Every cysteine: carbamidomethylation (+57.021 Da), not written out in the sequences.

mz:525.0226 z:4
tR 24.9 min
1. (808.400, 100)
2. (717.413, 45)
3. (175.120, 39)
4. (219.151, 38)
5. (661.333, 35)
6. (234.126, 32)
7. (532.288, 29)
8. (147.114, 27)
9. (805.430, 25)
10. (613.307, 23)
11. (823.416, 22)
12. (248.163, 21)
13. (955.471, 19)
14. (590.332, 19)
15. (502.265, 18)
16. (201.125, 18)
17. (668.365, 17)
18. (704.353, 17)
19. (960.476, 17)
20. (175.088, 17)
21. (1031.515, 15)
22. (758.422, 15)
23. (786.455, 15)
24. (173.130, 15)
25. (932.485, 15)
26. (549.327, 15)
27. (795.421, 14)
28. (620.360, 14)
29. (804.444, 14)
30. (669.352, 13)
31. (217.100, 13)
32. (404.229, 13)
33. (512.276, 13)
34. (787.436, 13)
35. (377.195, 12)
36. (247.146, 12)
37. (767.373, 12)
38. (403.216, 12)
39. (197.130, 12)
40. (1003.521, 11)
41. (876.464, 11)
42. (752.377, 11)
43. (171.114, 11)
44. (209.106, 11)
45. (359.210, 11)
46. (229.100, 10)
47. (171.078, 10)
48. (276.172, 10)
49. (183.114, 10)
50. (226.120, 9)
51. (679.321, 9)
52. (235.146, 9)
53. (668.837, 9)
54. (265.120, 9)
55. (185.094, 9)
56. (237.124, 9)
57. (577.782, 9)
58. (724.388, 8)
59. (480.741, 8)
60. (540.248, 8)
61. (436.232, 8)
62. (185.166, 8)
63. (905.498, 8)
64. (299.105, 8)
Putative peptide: NFASRPYTFHAHGVTYTK, probability 0.90
Modified residues: none
Molecular formula: C97H137N27O26
Calculated monoisotopic mass: 2096.0228 Da
Share of listed intensity explained: 16%
Bond coverage: 6 of 17
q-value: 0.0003
Protein's organism: Rattus norvegicus
Order not shown by the fragments: N1-H10, G13-V14, T15-Y16
Ions assigned:
y1 147.114
a2 234.126
y2 248.163
y7(2+) 403.216
y4 512.276
y6 668.365
y13-H2O(2+) 752.377
y7 805.430
y8 876.464

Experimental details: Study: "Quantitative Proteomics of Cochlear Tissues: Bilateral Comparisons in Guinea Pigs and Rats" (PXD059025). Species listed for the study: Rattus norvegicus and Cavia porcellus. The sample: run type: fraction series; material: cochlea (whole tissue); health: healthy; extract: SDS-PAGE in-gel trypsin digest; fraction: gel slice 2. The proteins underwent trypsin digestion. MS2 spectra: HCD, acquired on Q Exactive.